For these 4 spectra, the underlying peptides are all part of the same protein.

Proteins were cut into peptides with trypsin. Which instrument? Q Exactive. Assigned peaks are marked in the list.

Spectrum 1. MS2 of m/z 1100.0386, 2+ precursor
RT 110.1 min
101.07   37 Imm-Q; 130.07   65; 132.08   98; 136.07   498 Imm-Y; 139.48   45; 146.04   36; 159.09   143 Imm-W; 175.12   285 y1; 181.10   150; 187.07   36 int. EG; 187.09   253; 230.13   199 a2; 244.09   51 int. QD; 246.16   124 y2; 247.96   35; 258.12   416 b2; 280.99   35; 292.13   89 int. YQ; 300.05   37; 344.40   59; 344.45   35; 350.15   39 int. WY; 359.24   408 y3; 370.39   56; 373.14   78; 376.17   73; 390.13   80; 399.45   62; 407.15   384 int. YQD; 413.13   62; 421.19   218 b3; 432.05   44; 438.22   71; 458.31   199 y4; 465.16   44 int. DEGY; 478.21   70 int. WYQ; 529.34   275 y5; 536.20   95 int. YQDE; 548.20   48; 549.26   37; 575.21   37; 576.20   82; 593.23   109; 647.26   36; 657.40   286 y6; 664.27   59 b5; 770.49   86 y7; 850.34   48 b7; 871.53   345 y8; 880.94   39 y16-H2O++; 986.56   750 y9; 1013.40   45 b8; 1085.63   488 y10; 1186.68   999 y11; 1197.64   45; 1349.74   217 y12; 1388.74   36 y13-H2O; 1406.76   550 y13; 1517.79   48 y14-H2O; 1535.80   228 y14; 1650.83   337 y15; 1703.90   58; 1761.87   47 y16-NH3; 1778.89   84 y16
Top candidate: AWYQDEGYTVDTIQAVLAR - almost certain

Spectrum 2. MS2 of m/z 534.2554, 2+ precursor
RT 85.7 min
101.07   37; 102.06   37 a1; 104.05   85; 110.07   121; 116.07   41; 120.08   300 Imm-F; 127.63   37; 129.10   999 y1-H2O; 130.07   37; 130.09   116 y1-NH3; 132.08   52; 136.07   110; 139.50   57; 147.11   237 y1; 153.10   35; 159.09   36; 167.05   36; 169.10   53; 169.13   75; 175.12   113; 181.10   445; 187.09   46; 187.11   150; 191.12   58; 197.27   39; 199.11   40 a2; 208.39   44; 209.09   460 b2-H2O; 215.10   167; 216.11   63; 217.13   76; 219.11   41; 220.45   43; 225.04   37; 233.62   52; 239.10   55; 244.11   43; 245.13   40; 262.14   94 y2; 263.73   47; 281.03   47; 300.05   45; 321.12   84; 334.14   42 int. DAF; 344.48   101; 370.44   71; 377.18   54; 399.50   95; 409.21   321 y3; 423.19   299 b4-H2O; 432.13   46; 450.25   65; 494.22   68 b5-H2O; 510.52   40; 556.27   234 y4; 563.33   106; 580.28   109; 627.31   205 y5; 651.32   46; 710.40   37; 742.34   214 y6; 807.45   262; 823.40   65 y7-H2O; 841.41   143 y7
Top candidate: EPVDAFFDK - almost certain

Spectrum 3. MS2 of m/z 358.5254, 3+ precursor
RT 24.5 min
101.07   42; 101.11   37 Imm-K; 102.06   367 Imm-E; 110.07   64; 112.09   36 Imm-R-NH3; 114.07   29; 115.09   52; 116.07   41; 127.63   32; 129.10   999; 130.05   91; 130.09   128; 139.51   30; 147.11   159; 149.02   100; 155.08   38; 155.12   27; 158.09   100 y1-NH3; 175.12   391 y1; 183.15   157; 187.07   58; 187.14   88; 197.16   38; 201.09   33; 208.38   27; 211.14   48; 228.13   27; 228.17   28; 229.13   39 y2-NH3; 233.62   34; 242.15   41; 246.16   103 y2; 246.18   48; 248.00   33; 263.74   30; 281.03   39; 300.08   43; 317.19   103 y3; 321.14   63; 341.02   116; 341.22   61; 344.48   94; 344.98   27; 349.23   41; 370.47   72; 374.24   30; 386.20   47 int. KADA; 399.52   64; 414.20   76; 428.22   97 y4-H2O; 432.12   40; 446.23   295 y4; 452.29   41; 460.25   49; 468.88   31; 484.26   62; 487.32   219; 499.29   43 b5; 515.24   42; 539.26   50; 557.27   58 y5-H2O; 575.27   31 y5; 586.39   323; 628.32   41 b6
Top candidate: IKADAEEAAR - almost certain

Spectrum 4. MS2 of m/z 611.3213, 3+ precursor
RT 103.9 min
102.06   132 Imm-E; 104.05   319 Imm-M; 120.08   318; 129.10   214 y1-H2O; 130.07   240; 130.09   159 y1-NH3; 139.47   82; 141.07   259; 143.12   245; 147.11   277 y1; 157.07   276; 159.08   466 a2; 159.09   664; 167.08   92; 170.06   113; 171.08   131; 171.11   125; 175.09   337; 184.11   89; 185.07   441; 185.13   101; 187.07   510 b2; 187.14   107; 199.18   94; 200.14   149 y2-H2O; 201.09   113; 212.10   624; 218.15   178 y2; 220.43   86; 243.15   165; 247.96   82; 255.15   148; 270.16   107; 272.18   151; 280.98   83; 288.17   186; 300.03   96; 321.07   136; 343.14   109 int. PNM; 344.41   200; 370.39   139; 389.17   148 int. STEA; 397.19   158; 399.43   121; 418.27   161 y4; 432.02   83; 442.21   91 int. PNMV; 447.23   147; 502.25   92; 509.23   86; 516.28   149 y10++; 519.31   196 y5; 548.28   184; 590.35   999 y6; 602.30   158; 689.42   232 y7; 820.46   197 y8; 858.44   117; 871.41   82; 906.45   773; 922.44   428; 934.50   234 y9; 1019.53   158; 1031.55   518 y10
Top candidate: GESTEALLPNMVATSLAK - almost certain

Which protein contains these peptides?
Glycine--tRNA ligase beta subunit (glyS, P67031, Escherichia coli).

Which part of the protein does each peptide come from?
GESTEALLPNMVATSLAK (124-141), IKADAEEAAR (226-235), AWYQDEGYTVDTIQAVLAR (534-552), EPVDAFFDK (646-654).

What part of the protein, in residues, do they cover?
Residue count: 56 covered of 689 total (8%).